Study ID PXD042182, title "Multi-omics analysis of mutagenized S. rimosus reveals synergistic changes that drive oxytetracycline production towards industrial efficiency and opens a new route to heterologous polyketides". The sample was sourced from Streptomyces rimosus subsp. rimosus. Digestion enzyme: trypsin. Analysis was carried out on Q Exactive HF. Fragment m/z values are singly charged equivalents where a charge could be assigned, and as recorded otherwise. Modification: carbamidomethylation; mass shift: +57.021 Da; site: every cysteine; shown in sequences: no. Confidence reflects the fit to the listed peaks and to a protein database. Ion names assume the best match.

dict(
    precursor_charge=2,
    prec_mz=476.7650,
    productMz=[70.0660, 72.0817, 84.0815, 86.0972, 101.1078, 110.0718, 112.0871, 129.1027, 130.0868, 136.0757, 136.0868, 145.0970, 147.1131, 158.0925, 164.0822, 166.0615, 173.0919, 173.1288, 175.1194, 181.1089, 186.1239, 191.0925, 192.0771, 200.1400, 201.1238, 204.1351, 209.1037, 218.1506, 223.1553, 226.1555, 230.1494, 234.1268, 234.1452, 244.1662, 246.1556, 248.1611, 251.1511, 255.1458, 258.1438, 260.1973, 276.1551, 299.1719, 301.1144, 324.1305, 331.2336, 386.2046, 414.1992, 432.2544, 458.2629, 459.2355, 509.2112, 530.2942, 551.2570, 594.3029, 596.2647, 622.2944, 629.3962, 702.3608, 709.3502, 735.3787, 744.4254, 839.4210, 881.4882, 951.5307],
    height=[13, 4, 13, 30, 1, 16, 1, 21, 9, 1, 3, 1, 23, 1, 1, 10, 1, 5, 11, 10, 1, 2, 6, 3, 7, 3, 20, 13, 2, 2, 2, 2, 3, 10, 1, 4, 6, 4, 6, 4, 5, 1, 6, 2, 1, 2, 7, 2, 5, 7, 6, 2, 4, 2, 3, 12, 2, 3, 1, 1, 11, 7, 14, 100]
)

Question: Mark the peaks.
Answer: y1 +K = 147.1131 | y2 +A = 218.1506 | y3 +I = 331.2336 | y6 +ANL = 629.3962 | y7 +D = 744.4254 | y8 +H = 881.4882 | b2 +AH = 209.1037 | b3 +D = 324.1305 | b5 +AN = 509.2112 | b6 +L = 622.2944 | b7 +I = 735.3787 | y1-H2O = 129.1027 | y1-NH3 = 130.0868 | y2-H2O = 200.1400 | y2-NH3 = 201.1238 | b2-H2O = 191.0925 | a2 = 181.1089 | a6 = 594.3029 | ANL internal = 299.1719 | DAN internal = 301.1144 | DANL internal = 414.1992 | imm(K-NH3) = 84.0815 | imm(L/I) = 86.0972 | imm(K) = 101.1078 | imm(H) = 110.0718

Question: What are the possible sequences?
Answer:
1) AHDANLIAK (99%)

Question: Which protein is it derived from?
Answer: Isocitrate dehydrogenase [NADP] (icd2, A0ABY3ZAJ5), residues 491 to 499.

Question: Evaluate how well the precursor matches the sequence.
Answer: Calculated m/z: 476.7642; error: +1.7 ppm.

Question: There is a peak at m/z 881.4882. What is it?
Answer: m/z 881.4882 represents y8, namely the last 8 residues (HDANLIAK), charge 1+.